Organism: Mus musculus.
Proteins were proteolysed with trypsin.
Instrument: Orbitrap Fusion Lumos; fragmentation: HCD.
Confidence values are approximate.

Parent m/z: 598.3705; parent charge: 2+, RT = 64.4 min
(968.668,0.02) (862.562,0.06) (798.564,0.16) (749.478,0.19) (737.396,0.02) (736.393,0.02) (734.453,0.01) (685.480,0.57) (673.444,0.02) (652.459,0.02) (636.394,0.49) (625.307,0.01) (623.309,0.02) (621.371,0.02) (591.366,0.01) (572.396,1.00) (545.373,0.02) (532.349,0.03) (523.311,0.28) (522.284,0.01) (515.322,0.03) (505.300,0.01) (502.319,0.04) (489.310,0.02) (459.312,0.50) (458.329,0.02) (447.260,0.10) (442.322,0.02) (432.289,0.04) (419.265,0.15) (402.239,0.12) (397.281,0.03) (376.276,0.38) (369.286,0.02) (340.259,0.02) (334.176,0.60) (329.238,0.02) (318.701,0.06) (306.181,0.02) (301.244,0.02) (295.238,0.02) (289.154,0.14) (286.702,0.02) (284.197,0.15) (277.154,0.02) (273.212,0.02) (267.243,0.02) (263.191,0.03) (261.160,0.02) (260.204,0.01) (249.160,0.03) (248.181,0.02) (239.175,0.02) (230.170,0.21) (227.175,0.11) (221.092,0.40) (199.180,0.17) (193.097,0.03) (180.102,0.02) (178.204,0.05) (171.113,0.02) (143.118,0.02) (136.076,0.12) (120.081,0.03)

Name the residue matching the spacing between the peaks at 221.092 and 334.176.
Spacing 113.084 -> leucine or isoleucine (L/I), residue mass 113.084.

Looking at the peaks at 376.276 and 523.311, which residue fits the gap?
That is a gap of 147.035, so it matches methionine (M) with oxidation (residue mass 147.035).

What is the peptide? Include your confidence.
YGLLILM(+15.99)K(+229.16), confident

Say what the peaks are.
572.396  y_3-CH4SO
334.176  b_3
685.480  y_4-CH4SO
459.312  y_2-CH4SO
636.394  y_3
221.092  b_2
376.276  y_1
523.311  y_2
230.170  intact tag
749.478  y_4
798.564  y_5-CH4SO
284.197  internal GLL
419.265  a_4
136.076  immonium Y
447.260  b_4
862.562  y_5
193.097  a_2
397.281  internal GLLI
306.181  a_3
968.668  y_7-CH4SO
340.259  internal LLI
505.300  y_2-H2O

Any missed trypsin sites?
The peptide contains none.

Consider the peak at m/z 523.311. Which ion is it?
The annotation at m/z 523.311 is y_2, which stands for the last 2 residues (MK), charge 1+.

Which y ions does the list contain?
y1, y2, y3, y4 and y5.